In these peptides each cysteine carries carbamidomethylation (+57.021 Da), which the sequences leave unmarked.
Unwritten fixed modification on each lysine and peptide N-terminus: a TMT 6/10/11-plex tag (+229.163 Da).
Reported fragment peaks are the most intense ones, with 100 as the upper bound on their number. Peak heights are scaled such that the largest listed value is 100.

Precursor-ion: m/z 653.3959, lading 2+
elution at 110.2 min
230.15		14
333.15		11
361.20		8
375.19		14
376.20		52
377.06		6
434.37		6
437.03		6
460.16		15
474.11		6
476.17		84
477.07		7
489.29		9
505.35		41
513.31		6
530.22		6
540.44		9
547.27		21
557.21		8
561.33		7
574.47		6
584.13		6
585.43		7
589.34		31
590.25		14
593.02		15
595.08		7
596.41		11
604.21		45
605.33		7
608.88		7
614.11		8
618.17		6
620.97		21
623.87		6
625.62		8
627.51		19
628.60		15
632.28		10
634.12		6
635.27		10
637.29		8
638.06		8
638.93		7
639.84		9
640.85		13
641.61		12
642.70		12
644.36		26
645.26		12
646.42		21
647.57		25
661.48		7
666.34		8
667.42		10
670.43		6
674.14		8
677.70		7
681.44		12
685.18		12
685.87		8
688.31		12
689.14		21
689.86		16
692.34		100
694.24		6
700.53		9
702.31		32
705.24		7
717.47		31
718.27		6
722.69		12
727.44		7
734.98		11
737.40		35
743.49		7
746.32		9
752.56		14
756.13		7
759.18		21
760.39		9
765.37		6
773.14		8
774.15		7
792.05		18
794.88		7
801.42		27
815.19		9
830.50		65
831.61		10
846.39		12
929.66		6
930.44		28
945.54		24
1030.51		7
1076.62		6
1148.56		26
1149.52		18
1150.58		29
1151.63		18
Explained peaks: 376.20 = y1; 505.35 = y2; 604.21 = y3; 717.47 = y4; 830.50 = y5; 945.54 = y6; 361.20 = b1; 476.17 = b2; 589.34 = b3; 702.31 = b4; 801.42 = b5; 930.44 = b6; 333.15 = a1; 561.33 = a3; 644.36 = p-H2O^2; 377.06 = y1 13C; 477.07 = b2 13C; 590.25 = b3 13C; 605.33 = y3 13C; 718.27 = y4 13C; 831.61 = y5 13C
Sequence: MDLLVEK (0.99)
Mods: only the fixed ones | Chemical formula: C53[13C]8H106N10[15N]2O16S | Intensity explained: 37% | Bonds covered: 6 of 6 | Precursor neutral mass: 1304.777 Da | Stretches of unproven order: none

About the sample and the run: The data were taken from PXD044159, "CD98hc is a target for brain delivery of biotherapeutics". The sample analysed here came from Homo sapiens. Peptides were generated by digestion with trypsin. Recorded with CID fragmentation (instrument: Orbitrap Fusion). Fragment m/z values are accurate only to about 0.5.